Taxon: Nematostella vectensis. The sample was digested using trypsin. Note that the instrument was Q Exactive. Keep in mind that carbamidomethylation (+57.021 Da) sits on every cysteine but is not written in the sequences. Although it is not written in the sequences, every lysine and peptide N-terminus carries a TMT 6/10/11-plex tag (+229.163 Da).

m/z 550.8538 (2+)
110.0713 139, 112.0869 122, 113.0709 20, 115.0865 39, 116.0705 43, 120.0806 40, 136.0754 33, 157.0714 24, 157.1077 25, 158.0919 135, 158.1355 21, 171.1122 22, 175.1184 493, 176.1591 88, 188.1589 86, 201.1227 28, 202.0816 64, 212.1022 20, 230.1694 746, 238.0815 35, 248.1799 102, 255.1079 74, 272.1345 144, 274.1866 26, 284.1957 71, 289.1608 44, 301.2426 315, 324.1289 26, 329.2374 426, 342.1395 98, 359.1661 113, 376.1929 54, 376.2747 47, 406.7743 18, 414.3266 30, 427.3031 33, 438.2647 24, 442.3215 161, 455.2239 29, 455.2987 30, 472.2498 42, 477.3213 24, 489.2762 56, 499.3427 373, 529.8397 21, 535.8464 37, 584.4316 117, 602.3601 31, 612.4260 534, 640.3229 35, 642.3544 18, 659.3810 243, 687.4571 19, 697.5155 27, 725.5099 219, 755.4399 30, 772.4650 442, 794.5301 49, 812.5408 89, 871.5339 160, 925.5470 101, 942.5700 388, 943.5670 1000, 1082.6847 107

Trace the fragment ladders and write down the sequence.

Precursor at m/z 550.8538 and 2+, hence neutral mass 1099.693 Da.

For the y series, read from the C-terminus and start from water plus a proton (19.018):
y1 175.1184: +156.1006 = R
y2 289.1608: +114.0424 = N
y3 376.1929: +87.0321 = S
y4 489.2762: +113.0833 = L/I
y5 602.3601: +113.0839 = L/I
y6 659.3810: +57.0209 = G
y7 772.4650: +113.0840 = L/I
From: last y ion; to: whole peptide (MH+); difference: 328.24 = V with the terminal +229.16

With a proton (1.007) as the starting point, the b ladder from the N-terminus reads:
b1 329.2374: +328.2301 = V with the terminal +229.16
b2 442.3215: +113.0841 = L/I
b3 499.3427: +57.0212 = G
b4 612.4260: +113.0833 = L/I
b5 725.5099: +113.0839 = L/I
b6 812.5408: +87.0309 = S
What is left from the last b ion to MH+ less water: 270.15 = possibly N + R

The peptide that matches is VIGIISNR, with a calculated mass of 1099.692 Da. The steps do not tell L from I, so the letters chosen there are not shown by the ladders.

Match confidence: near certain, 99%
Fragment annotation:
112.09	immonium R-NH3
157.11	y1-H2O
158.09	y1-NH3
171.11	int(IG)
175.12	y1
201.12	int(IS)
202.08	int(SN)
230.17	whole tag
272.13	y2-NH3
284.20	int(IGI)
289.16	y2
301.24	a1
329.24	b1
359.17	y3-NH3
376.19	y3
414.33	a2
442.32	b2
472.25	y4-NH3
489.28	y4
499.34	b3
584.43	a4
602.36	y5
612.43	b4
642.35	y6-NH3
659.38	y6
697.52	a5
725.51	b5
755.44	y7-NH3
772.47	y7
794.53	b6-H2O
812.54	b6